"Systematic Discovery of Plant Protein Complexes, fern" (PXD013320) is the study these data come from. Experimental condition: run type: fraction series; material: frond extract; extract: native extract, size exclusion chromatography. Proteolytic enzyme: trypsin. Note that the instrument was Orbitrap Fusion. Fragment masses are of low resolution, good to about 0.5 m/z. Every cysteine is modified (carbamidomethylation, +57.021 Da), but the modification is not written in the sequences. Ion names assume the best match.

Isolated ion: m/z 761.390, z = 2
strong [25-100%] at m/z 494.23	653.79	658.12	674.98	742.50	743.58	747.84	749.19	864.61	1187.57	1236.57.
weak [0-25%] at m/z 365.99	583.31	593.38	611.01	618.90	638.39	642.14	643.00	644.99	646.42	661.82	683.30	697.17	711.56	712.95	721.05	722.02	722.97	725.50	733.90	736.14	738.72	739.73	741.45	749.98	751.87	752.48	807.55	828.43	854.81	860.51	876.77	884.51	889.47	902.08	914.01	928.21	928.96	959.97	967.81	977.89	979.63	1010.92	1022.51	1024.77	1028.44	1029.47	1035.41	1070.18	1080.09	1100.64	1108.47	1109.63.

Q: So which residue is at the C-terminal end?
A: Arginine (R).

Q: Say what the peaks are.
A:
mz,ion
494.23,y4
593.38,y5
618.90,y11^2+
658.12,b5
697.17,b6-18
752.48,prec-18^2+
807.55,y7
828.43,b7
864.61,y8
979.63,y9
1028.44,b9
1029.47,b9 isotope
1108.47,y10
1236.57,y11

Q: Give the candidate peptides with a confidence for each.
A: {"VWQEDGLTVGYVR": "secure, 99%"}

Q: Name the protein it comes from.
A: Carboxypeptidase (KP509_07G068100, A0A8T2UD93), residues 409 to 421.

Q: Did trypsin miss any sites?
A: It has none.

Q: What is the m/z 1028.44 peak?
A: mz=1028.44; ion=b9; description=the first 9 residues (VWQEDGLTV), charge 1+